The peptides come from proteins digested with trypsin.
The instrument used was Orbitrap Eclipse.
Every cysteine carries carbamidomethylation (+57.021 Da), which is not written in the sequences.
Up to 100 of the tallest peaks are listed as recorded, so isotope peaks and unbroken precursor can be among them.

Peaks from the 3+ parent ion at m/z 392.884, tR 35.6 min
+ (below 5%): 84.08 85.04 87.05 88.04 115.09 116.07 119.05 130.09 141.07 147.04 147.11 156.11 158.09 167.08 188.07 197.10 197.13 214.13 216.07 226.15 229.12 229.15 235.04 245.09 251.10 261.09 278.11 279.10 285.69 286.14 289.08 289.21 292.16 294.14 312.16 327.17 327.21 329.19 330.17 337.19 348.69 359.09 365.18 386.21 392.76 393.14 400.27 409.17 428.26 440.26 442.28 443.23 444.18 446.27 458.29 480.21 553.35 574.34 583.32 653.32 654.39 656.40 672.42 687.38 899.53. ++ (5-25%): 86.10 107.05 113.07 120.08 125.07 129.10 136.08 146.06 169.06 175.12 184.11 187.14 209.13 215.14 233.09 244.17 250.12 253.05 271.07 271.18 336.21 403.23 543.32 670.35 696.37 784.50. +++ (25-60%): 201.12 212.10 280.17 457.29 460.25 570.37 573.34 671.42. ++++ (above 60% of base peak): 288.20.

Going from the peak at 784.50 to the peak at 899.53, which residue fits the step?
Subtraction gives 115.03, which matches the residue mass of aspartate (D) (115.03).

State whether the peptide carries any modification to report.
No.

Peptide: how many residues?
Residues: 10.

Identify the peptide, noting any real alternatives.
NYDITLGRPK
Certainty: 99%

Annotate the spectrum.
mz,ion
457.29,y4
671.42,y6
570.37,y5
136.08,imm. Y
86.10,imm. L/I
250.12,a2
336.21,y6++
784.50,y7
129.10,y1-H2O
244.17,y2
327.21,int. LGR
84.08,imm. K-NH3
285.69,y5++
428.26,int. TLGR
226.15,y2-H2O
440.26,y4-NH3
278.11,b2
147.11,y1
654.39,y6-NH3
130.09,y1-NH3
261.09,b2-NH3
672.42,y6 isotope
312.16,int. DIT-H2O
87.05,a1
88.04,imm. D
400.27,y3
330.17,int. DIT
458.29,y4 isotope
899.53,y8
229.15,y4++
553.35,y5-NH3

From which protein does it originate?
glutathione transferase (KIW84_066459, A0A9D4WK05, Pisum sativum), residues 262 to 271.

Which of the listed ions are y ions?
y1, y2, y3, y4, y5, y6, y7 and y8.

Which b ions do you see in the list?
b2.

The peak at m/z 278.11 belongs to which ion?
The peak at m/z 278.11 is b2: the first 2 residues (NY), charge 1+.